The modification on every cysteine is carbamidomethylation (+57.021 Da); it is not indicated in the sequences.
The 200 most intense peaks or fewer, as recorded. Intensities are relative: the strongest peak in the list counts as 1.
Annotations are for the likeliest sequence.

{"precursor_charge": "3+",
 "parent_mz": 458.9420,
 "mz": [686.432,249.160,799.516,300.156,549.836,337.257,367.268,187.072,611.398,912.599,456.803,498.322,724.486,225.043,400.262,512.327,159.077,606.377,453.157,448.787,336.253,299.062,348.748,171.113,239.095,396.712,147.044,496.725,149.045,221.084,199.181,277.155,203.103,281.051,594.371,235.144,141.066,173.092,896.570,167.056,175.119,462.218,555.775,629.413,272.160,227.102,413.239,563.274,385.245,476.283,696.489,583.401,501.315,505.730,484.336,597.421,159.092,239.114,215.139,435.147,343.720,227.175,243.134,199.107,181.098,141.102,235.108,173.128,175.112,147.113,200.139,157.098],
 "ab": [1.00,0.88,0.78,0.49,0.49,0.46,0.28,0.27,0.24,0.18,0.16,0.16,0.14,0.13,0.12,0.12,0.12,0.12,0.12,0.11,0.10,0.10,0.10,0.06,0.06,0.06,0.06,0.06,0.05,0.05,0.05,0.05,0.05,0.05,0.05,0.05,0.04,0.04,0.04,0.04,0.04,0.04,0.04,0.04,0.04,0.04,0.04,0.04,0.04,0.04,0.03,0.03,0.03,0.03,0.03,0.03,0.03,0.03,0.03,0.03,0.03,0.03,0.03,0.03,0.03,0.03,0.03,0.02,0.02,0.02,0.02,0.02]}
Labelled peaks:
- 501.315: y5
- 629.413: y6
- 686.432: y7
- 343.720: y7++
- 799.516: y8
- 400.262: y8++
- 912.599: y9
- 456.803: y9++
- 549.836: y11++
- 606.377: y12++
- 277.155: b2
- 157.098: y2-H2O
- 249.160: a2
- 159.077: internal GE-CO
- 171.113: internal IG
- 187.072: internal GE
- 199.181: internal II-CO
- 215.139: internal EI-CO
- 227.175: internal II
- 243.134: internal EI
- 300.156: internal IGE
- 413.239: internal IGEI
Proposed peptide: YIGEIIGKRGIVG (confidence 99%)
Modifications: none
Chemical formula: C63H107N17O17
Calculated mass: 1373.8031 Da
Mass error: +0.8 ppm
Intensity explained: 59%
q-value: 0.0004
From protein: ATP synthase F(0) complex subunit g, mitochondrial (Atp5mg, Q9CPQ8)
Position in protein: 88-100
Species: Mus musculus
Precursor neutral mass: 1373.804 Da
Order not fixed by the main ion series: G3-E4, R9-G13

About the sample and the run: No digest: the peptides were measured without adding a protease. Which instrument? Q Exactive.